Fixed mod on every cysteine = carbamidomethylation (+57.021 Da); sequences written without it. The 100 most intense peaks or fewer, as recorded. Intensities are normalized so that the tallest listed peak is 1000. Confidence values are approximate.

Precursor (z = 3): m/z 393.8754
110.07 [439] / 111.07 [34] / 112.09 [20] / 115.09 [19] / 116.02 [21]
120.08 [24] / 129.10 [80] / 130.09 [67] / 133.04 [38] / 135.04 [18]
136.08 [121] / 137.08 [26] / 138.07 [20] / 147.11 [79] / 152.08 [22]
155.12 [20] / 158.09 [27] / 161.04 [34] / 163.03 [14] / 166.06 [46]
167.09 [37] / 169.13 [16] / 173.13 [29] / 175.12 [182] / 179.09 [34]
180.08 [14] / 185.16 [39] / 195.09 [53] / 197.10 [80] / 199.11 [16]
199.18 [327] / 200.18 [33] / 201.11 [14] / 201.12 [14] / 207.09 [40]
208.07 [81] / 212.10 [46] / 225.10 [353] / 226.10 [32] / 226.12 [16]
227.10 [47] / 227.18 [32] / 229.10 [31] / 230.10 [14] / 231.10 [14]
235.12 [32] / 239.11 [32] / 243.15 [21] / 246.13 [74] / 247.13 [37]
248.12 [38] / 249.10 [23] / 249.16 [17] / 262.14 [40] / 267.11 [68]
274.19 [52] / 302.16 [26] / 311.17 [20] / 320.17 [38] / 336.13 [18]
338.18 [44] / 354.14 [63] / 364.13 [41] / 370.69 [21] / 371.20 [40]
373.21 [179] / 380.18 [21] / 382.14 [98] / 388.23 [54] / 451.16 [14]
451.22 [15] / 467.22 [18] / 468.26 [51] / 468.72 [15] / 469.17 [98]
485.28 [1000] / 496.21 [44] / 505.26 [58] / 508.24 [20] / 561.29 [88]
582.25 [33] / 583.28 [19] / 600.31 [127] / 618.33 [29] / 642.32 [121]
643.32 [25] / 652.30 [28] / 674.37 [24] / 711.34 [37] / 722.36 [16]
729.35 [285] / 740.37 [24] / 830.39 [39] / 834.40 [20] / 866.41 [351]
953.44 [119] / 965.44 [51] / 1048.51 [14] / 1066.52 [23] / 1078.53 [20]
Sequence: LLSHEDPNVR, 99%
Molecular formula: C50H82N16O17 | Calculated mass: 1178.6044 Da | Share of listed intensity explained: 65% | Bond coverage: 9 of 9 | Observed mass: 1178.604 Da | Termini: one end was not made by the enzyme
Assignments: 485.28 [y_4], 110.07 [H immonium], 225.10 [int SH], 866.41 [y_7], 199.18 [a_2], 729.35 [y_6], 175.12 [y_1], 600.31 [y_5], 953.44 [y_8], 469.17 [int SHED], 382.14 [int HED], 197.10 [int SH-CO], 267.11 [int HE], 354.14 [int SHE], 388.23 [y_3], 274.19 [y_2], 212.10 [int PN], 338.18 [int LSH], 364.13 [int HED-H2O], 207.09 [int SH-H2O], 320.17 [int LSH-H2O], 711.34 [y_6-H2O], 111.07 [H immonium 13C], 200.18 [a_2 13C], 227.18 [b_2], 239.11 [int HE-CO], 226.10 [int SH 13C], 173.13 [int LS-CO], 158.09 [y_1-NH3], 249.10 [int HE-H2O], 1066.52 [y_9], 243.15 [y_4²⁺], 311.17 [int PNV], 112.09 [R-NH3 immonium], 336.13 [int SHE-H2O], 201.12 [int LS], 1048.51 [y_9-H2O]

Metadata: Species listed for the study: Spodoptera frugiperda and Trichoplusia ni. Conditions of this sample: strain: Sf21; material: cells; extract: tryptic peptides, high pH reversed-phase prefractionated; method: MaxQuant Andromeda peak list, HCD FTMS. The digesting enzyme was trypsin. Charge deconvolution was applied to those fragments whose charge was readable.